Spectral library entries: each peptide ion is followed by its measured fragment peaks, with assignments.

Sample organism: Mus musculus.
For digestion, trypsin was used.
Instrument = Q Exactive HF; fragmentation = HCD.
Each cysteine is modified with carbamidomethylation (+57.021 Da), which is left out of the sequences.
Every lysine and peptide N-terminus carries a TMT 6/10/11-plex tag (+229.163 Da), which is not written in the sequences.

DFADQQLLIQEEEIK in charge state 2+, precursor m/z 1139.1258
120.08 / 6 imm(F)
136.08 / 6
138.05 / 14
153.11 / 4
175.12 / 6
176.16 / 4
183.15 / 7
186.15 / 6
188.16 / 7
213.76 / 59
224.10 / 12
229.17 / 5
230.17 / 100 tag ion
230.18 / 10
239.11 / 4
242.15 / 6 QL internal
248.18 / 54
248.19 / 7
273.21 / 7
301.24 / 6
301.43 / 22
312.15 / 4
329.24 / 6
345.20 / 48 b1
367.20 / 4
370.13 / 4
376.28 / 62 y1
400.28 / 6
464.27 / 19 a2
489.36 / 17 y2
492.27 / 26 b2
535.31 / 7 a3
552.31 / 5
563.30 / 12 b3
602.37 / 14
606.35 / 4
618.40 / 21 y3
626.84 / 4
629.36 / 4
678.33 / 66 b4
689.41 / 4
695.36 / 4
747.45 / 5 y4
778.39 / 5 a5
805.46 / 5
806.39 / 23 b5
807.38 / 4
823.41 / 18
876.49 / 6 y5
879.46 / 4
934.45 / 40 b6
987.52 / 5 y6-NH3
1004.55 / 13 y6
1019.54 / 4 a7
1034.43 / 4
1047.53 / 25 b7
1117.63 / 11 y7
1160.62 / 23 b8
1230.71 / 11 y8
1444.40 / 4
1633.60 / 4
1689.82 / 4
1980.61 / 5
2214.06 / 4
Posterior probability: 99%

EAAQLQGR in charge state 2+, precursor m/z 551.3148
134.99 / 3
136.08 / 7
158.09 / 37 y1-NH3
172.11 / 6 AQ-CO internal
173.09 / 4
175.12 / 53 y1
176.16 / 7
185.10 / 4
186.09 / 4 QG internal
188.16 / 11
197.10 / 4
197.13 / 6
200.10 / 12 AQ internal
201.09 / 4
213.90 / 4
213.90 / 14
215.11 / 11 y2-NH3
221.10 / 9
225.12 / 5
230.17 / 58 tag ion
230.18 / 7
232.14 / 12 y2
242.15 / 16 QL internal
248.18 / 32
271.14 / 14 AAQ internal
272.12 / 5
273.12 / 4
283.14 / 4
301.42 / 7
325.16 / 10
326.15 / 11
331.22 / 16 a1
339.12 / 12
343.17 / 11 y3-NH3
350.19 / 4
353.18 / 4
359.21 / 27 b1
360.20 / 9 y3
376.27 / 6
383.16 / 6
384.22 / 7 AAQL internal
393.72 / 5
402.25 / 8 a2
414.16 / 19
430.25 / 28 b2
439.23 / 4
447.31 / 8
473.29 / 6
501.29 / 54 b3
518.31 / 16
546.38 / 4
584.32 / 4 y5-NH3
601.35 / 18 a4
629.35 / 100 b4
672.38 / 10 y6
714.44 / 7 a5
742.43 / 18 b5
743.42 / 35 y7
870.49 / 6 b6
872.46 / 12
926.47 / 8
927.47 / 9
943.50 / 40
944.50 / 61
Posterior probability: 99%